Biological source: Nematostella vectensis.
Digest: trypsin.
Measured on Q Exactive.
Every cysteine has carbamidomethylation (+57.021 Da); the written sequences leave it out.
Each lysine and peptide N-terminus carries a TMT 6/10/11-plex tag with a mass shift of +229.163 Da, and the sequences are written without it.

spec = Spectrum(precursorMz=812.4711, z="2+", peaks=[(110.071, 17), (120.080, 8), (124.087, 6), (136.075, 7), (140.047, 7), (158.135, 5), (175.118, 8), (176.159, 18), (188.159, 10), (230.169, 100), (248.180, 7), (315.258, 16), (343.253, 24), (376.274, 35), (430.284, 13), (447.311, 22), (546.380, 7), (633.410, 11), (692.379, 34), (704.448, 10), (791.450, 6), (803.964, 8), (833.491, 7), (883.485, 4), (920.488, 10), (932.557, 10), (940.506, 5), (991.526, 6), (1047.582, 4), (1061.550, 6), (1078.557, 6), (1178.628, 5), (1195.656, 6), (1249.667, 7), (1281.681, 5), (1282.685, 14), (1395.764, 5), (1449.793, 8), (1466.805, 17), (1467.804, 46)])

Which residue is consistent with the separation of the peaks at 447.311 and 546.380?
For a gap of 99.069, the match is valine (V), with residue mass 99.068.

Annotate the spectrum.
376.274 -> y1 +K; 447.311 -> y2 +A; 546.380 -> y3 +V; 633.410 -> y4 +S; 704.448 -> y5 +A; 833.491 -> y6 +E; 932.557 -> y7 +V; 1047.582 -> y8 +D; 1281.681 -> y10 +SF; 343.253 -> b1 +L; 430.284 -> b2 +S; 692.379 -> b4 +FD; 791.450 -> b5 +V; 920.488 -> b6 +E; 991.526 -> b7 +A; 1078.557 -> b8 +S; 315.258 -> a1; 120.080 -> immonium F; 230.169 -> cleaved tag

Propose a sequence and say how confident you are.
LSFDVEASVAK - 99%

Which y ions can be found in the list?
y1, y2, y3, y4, y5, y6, y7, y8 and y10.